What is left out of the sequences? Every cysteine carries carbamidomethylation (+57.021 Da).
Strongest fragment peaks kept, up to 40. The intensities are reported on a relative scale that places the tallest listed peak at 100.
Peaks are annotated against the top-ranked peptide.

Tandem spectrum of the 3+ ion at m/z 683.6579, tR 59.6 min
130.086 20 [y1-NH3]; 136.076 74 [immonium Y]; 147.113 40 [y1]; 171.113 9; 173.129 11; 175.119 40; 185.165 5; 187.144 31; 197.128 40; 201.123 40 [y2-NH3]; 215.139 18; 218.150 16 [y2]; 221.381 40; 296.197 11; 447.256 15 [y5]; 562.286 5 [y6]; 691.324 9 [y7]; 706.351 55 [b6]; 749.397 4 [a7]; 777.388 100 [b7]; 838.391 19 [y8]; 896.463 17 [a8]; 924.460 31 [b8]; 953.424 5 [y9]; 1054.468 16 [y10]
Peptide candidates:
* RLYGSEAFATDFQ[Deamidated]DSAAAK [near certain]
Modified residues: deamidation on Q13 | Calculated monoisotopic mass: 2047.9487 Da | Share of listed intensity explained: 69% | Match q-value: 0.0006 | Neutral mass: 2047.952 Da

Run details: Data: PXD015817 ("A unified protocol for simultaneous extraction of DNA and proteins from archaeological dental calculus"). Sample source (organism): Homo sapiens. Experimental condition: material: archaeological dental calculus. Protein digestion was performed with trypsin. Recorded on Q Exactive.